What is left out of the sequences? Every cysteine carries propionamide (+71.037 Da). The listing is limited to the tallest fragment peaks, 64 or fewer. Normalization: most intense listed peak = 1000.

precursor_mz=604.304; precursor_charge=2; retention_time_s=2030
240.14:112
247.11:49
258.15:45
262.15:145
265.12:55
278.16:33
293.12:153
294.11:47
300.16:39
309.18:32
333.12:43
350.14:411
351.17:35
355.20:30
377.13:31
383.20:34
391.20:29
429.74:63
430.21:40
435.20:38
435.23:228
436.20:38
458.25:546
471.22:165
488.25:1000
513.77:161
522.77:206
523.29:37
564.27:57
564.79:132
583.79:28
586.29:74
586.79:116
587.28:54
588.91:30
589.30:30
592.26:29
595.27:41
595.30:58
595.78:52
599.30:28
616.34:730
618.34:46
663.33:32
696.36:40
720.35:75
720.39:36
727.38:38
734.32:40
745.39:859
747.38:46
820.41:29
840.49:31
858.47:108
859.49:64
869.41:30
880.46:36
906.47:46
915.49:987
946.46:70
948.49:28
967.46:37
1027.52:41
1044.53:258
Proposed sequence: YEGLEKPESR (very high, 99%)
Modified residues: none
Elemental formula: C52H82N14O19
Calculated mass: 1206.5881 Da
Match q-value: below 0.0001
Precursor neutral mass: 1206.593 Da
Termini: one end was not made by the enzyme
Residues the ladder does not order: P7-E8, S9-R10
What each peak is: [(240.14, "int. EK-18"), (258.15, "int. EK"), (262.15, "y2"), (265.12, "a2"), (293.12, "b2"), (300.16, "y5-17(2+)"), (350.14, "b3"), (355.20, "int. EKP"), (429.74, "y7(2+)"), (458.25, "y8(2+)"), (471.22, "y4-17"), (488.25, "y4"), (513.77, "y9-18(2+)"), (522.77, "y9(2+)"), (564.27, "a5"), (592.26, "b5"), (595.30, "parent-18(2+)"), (595.78, "parent-17(2+)"), (616.34, "y5"), (720.35, "b6"), (727.38, "y6-18"), (745.39, "y6"), (858.47, "y7"), (915.49, "y8"), (946.46, "b8"), (1027.52, "y9-17"), (1044.53, "y9")]

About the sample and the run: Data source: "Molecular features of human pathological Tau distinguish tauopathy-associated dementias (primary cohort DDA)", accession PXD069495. The sample was taken from Homo sapiens. Sample details: material: cerebral cortex; clinical group: chronic traumatic encephalopathy; extract: sarkosyl-insoluble fraction. Proteins were proteolysed with trypsin. Instrument of acquisition: timsTOF Pro.